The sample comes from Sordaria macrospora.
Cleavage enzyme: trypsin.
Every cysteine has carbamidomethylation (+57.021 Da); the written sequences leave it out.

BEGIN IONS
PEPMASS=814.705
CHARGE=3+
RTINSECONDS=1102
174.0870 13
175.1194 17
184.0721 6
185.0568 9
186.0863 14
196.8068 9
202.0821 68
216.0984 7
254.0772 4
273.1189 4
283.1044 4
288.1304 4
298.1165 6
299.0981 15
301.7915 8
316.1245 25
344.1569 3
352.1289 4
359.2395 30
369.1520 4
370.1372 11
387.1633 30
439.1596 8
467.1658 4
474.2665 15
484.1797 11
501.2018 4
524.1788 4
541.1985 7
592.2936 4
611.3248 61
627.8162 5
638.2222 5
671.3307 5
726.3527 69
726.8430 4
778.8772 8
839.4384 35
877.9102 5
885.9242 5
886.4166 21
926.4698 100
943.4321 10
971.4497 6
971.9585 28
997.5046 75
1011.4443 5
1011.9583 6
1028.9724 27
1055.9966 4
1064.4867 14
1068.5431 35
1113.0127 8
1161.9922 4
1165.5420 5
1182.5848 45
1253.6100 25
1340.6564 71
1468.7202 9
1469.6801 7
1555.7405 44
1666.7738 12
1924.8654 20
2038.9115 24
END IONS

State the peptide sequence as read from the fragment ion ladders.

Since the precursor at m/z 814.705 has charge 3+, its neutral mass is 2441.093 Da.

y series, read from the C-terminus, beginning at water plus a proton (19.018):
y1 175.1194: +156.1016 = R
y3 359.2395: +184.1201 = tentatively A + L/I, order unknown
y4 474.2665: +115.0270 = D
y5 611.3248: +137.0583 = H
y6 726.3527: +115.0279 = D
y7 839.4384: +113.0857 = L/I
y8 926.4698: +87.0314 = S
y9 997.5046: +71.0348 = A
y10 1068.5431: +71.0385 = A
y11 1182.5848: +114.0417 = N
y12 1253.6100: +71.0252 = A
y13 1340.6564: +87.0464 = S
y14 1468.7202: +128.0638 = Q
y15 1555.7405: +87.0203 = S
From the last y ion to the intact peptide (MH+): 886.36 = an unassigned stretch

b series, read from the N-terminus, starting from a proton (1.007):
b2 202.0821: +201.0748 = tentatively N + S, order unknown
b3 316.1245: +114.0424 = N
b4 387.1633: +71.0388 = A
b5 501.2018: +114.0385 = N

b 501.2018 plus y 1555.7405 differs from the neutral mass plus two protons by 386.17 = an unassigned stretch

Together the steps give [gap 201.0748]NAN[gap 386.17]SQSANAASLDHD[gap 184.1201]R, with each open stretch written as its mass. Each L may be isoleucine.

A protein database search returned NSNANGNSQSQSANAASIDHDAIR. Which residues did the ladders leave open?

201.0748 Da is NS, whose residues add up to 201.075.
386.17 Da is GNSQ, whose residues add up to 386.155.
184.1201 Da is AI, whose residues add up to 184.121.
The whole peptide comes to 2441.092 Da, against 2441.093 measured.

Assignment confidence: 99%
Annotation: 174.0870 (a2), 175.1194 (y1), 184.0721 (b2-H2O), 185.0568 (b2-NH3), 186.0863 (int. NA), 202.0821 (b2), 216.0984 (int. SQ), 273.1189 (int. SNA), 288.1304 (a3), 298.1165 (b3-H2O), 299.0981 (b3-NH3), 316.1245 (b3), 344.1569 (int. QSQ), 359.2395 (y3), 369.1520 (b4-H2O), 370.1372 (b4-NH3), 387.1633 (b4), 439.1596 (int. DHDA), 474.2665 (y4), 484.1797 (b5-NH3), 501.2018 (b5), 541.1985 (b6-NH3), 611.3248 (y5), 726.3527 (y6), 839.4384 (y7), 885.9242 (y17^2), 926.4698 (y8), 971.4497 (y19^2), 997.5046 (y9), 1068.5431 (y10), 1182.5848 (y11), 1253.6100 (y12), 1340.6564 (y13), 1468.7202 (y14), 1555.7405 (y15), 1666.7738 (y16-NH3), 1924.8654 (y19-NH3), 2038.9115 (y20-NH3)